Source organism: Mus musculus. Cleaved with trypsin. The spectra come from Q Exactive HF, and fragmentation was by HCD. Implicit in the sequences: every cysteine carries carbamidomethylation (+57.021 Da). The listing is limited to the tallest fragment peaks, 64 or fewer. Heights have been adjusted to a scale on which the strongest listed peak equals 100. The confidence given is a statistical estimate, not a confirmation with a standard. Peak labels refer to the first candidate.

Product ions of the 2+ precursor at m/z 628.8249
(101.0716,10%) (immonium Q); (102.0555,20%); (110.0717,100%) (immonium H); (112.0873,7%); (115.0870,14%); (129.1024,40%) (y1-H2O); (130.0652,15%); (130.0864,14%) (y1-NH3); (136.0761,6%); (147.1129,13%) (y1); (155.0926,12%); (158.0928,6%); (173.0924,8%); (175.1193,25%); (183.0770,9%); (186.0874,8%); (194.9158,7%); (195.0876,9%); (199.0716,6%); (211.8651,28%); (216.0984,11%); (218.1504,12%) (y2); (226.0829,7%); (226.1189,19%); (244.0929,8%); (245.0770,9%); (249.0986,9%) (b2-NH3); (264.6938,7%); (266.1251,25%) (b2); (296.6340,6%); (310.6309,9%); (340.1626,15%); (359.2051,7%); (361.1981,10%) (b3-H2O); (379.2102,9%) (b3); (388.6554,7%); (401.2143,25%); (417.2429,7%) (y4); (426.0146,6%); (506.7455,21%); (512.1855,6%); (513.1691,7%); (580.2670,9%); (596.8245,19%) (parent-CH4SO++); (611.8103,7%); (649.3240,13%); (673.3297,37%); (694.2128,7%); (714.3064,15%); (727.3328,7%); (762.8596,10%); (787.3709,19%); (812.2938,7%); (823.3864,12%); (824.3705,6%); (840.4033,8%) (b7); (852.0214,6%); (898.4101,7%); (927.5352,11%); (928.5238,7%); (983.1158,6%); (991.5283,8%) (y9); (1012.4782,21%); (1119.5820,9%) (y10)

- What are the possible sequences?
  HQISM(ox)QVAQAK
Certainty: 0.99
Other contenders: none close

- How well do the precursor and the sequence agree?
  The calculated value is m/z 628.8244, and the resulting error is +0.7 ppm.

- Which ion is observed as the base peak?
  That's immonium H at m/z 110.0717, in other words the immonium ion of histidine.